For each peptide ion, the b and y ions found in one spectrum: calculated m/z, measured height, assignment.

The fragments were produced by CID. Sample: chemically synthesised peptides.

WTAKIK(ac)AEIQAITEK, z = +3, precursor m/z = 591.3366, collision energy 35
276.16|2.0% = y2, 288.13|10.0% = b2,
345.20|6.0% = y6^2, 359.17|3.0% = b3,
377.20|34.0% = y3, 385.73|11.0% = b6^2,
401.74|17.0% = y7^2, 421.25|8.0% = b7^2,
466.26|3.0% = y8^2, 485.77|22.0% = b8^2,
487.27|3.0% = b4, 490.29|20.0% = y4,
501.78|5.0% = y9^2, 542.31|21.0% = b9^2,
561.32|46.0% = y5, 600.35|5.0% = b5,
606.34|9.0% = b10^2, 641.86|17.0% = b11^2,
643.37|2.0% = y11^2, 689.38|74.0% = y6,
698.40|9.0% = b12^2, 707.42|7.0% = y12^2,
742.94|100.0% = y13^2, 748.93|2.0% = b13^2,
770.46|5.0% = b6, 793.46|51.0% = y14^2,
802.47|30.0% = y7, 813.45|6.0% = b14^2,
841.49|7.0% = b7, 931.51|10.0% = y8,
970.54|16.0% = b8, 1002.55|12.0% = y9,
1083.62|4.0% = b9

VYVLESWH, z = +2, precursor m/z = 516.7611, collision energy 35
263.14|56.0% = b2, 342.16|4.0% = y2,
362.21|30.0% = b3, 385.70|5.0% = y6^2,
429.19|15.0% = y3, 467.23|4.0% = y7^2,
475.29|12.0% = b4, 558.23|29.0% = y4,
604.33|7.0% = b5, 671.31|58.0% = y5,
691.37|2.0% = b6, 770.38|100.0% = y6,
933.45|4.0% = y7

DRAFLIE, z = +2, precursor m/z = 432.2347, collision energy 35
148.06|32.0% = y1, 261.14|16.0% = y2,
272.14|1.0% = b2, 358.71|17.0% = b6^2,
374.23|5.0% = y3, 490.24|7.0% = b4,
592.33|2.0% = y5, 603.32|22.0% = b5,
716.41|100.0% = b6

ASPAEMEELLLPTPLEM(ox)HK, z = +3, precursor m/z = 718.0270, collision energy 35
484.75|33.3% = y8^2, 541.29|25.0% = y9^2,
783.42|8.3% = y13^2, 848.94|16.7% = y14^2,
913.46|25.0% = y15^2, 948.98|16.7% = y16^2,
968.49|25.0% = y8, 997.50|100.0% = y17^2

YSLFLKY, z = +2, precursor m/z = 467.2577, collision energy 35
182.08|100.0% = y1, 251.10|17.0% = b2,
285.67|4.0% = y4^2, 310.18|7.0% = y2,
342.21|3.0% = y5^2, 364.19|8.0% = b3,
376.72|7.0% = b6^2, 385.73|8.0% = y6^2,
423.26|14.0% = y3, 511.26|4.0% = b4,
570.33|14.0% = y4, 624.34|7.0% = b5,
683.41|22.0% = y5, 752.43|25.0% = b6,
770.44|5.0% = y6

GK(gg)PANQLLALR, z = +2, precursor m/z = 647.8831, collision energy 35
288.20|1.0% = y2, 300.17|22.0% = b2,
359.24|6.0% = y3, 414.26|1.0% = y7^2,
468.26|1.0% = b4, 472.32|3.0% = y4,
498.30|15.0% = y9^2, 582.30|3.0% = b5,
585.41|2.0% = y5, 619.37|6.0% = y10^2,
710.36|1.0% = b6, 713.47|4.0% = y6,
823.44|2.0% = b7, 827.51|4.0% = y7,
898.55|1.0% = y8, 936.53|5.0% = b8,
995.60|100.0% = y9, 1007.56|2.0% = b9,
1120.65|4.0% = b10

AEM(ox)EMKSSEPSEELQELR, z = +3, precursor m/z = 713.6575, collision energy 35
288.20|7.0% = y2, 329.70|1.0% = y5^2,
412.17|2.0% = b7^2, 417.25|11.0% = y3,
455.69|2.0% = b8^2, 458.74|2.0% = y7^2,
477.16|2.0% = b4, 502.26|2.0% = y8^2,
520.21|6.0% = b9^2, 545.30|25.0% = y4,
550.78|100.0% = y9^2, 568.73|4.0% = b10^2,
608.21|7.0% = b5, 612.25|6.0% = b11^2,
615.30|5.0% = y10^2, 658.39|18.0% = y5,
676.77|13.0% = b12^2, 702.34|12.0% = y12^2,
736.30|3.0% = b6, 741.29|12.0% = b13^2,
766.38|6.0% = y13^2, 787.43|16.0% = y6,
797.83|14.0% = b14^2, 823.33|3.0% = b7,
831.90|3.0% = y14^2, 861.86|4.0% = b15^2,
896.43|8.0% = y15^2, 910.36|5.0% = b8,
916.47|7.0% = y7, 926.38|8.0% = b16^2,
969.94|20.0% = y16^2, 982.93|7.0% = b17^2,
1003.51|5.0% = y8, 1039.41|51.0% = b9,
1100.56|17.0% = y9, 1223.49|1.0% = b11

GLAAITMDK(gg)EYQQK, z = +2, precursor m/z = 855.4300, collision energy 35
242.15|1.0% = b3, 275.17|4.0% = y2,
313.19|18.0% = b4, 403.23|8.0% = y3,
426.27|13.0% = b5, 527.32|20.0% = b6,
566.29|33.0% = y4, 572.79|6.0% = b10^2,
592.27|3.0% = y8^2, 642.80|12.0% = y9^2,
658.36|7.0% = b7, 695.34|25.0% = y5,
699.34|17.0% = y10^2, 718.35|3.0% = b12^2,
734.86|23.0% = y11^2, 770.38|28.0% = y12^2,
773.39|12.0% = b8, 782.38|4.0% = b13^2,
826.92|6.0% = y13^2, 937.47|37.0% = y6,
1015.52|13.0% = b9, 1052.50|48.0% = y7,
1144.57|21.0% = b10, 1183.54|42.0% = y8,
1284.59|100.0% = y9, 1307.63|20.0% = b11,
1397.67|14.0% = y10, 1435.69|15.0% = b12,
1468.71|2.0% = y11, 1563.75|9.0% = b13

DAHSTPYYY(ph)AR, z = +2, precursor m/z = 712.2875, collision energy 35
246.16|3.0% = y2, 324.13|28.0% = b3,
411.16|12.0% = b4, 512.21|15.0% = b5,
589.71|1.0% = b9^2, 619.26|46.0% = y9^2,
654.77|17.0% = y10^2, 815.31|3.0% = y5,
912.37|100.0% = y6, 1013.41|38.0% = y7,
1100.44|35.0% = y8, 1178.42|1.0% = b9,
1249.46|2.0% = b10

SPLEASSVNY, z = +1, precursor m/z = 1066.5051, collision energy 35
395.19|2.3% = y3, 427.22|22.7% = b4,
482.22|2.3% = y4, 498.26|93.2% = b5,
569.26|6.8% = y5, 585.29|36.4% = b6,
640.29|15.9% = y6, 672.32|20.5% = b7,
769.34|13.6% = y7, 771.39|100.0% = b8,
882.42|6.8% = y8, 885.43|95.5% = b9,
979.47|2.3% = y9

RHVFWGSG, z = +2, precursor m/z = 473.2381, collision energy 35
163.07|9.0% = y2, 220.09|14.0% = y3,
294.17|19.0% = b2, 363.70|34.0% = b5^2,
392.21|39.0% = b6^2, 393.24|100.0% = b3,
395.19|9.0% = y7^2, 406.17|46.0% = y4,
435.72|86.0% = b7^2, 540.30|70.0% = b4,
553.24|38.0% = y5, 652.31|7.0% = y6,
726.38|54.0% = b5, 783.40|25.0% = b6

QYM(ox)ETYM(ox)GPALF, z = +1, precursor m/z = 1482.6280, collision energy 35
504.28|5.0% = y5, 651.32|23.0% = y6,
814.38|24.0% = y7, 832.32|6.0% = b6,
915.43|22.0% = y8, 979.35|17.0% = b7,
1036.38|13.0% = b8, 1044.47|4.0% = y9,
1191.51|7.0% = y10, 1204.46|15.0% = b10,
1317.55|100.0% = b11, 1354.57|7.0% = y11